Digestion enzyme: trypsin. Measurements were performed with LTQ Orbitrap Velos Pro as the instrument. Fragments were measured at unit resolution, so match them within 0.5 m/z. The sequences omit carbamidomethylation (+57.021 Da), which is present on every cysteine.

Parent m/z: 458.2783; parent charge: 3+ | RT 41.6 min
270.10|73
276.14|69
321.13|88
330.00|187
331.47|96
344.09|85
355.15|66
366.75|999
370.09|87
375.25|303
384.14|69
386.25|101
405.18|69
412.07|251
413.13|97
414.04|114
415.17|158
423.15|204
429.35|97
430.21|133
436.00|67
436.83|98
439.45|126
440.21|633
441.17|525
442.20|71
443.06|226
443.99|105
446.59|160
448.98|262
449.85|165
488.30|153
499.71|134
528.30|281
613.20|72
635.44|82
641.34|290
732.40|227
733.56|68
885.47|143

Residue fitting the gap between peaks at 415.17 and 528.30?
Between the peaks lies a gap of 113.13, matching leucine or isoleucine (L/I), for which the residue mass is 113.08.

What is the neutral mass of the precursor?
Taking the proton mass 1.00728 off the m/z and then multiplying by 3 gives 1371.813 Da.

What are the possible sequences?
ISDVLLPFLVTR, 99%

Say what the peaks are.
366.75	y6²⁺
375.25	y3
641.34	b6
528.30	b5
732.40	y6
423.15	y7²⁺
415.17	b4
488.30	y4
885.47	b8
499.71	b9²⁺
321.13	b6²⁺
635.44	y5
276.14	y2
733.56	y6 isotope

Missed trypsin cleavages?
No, none.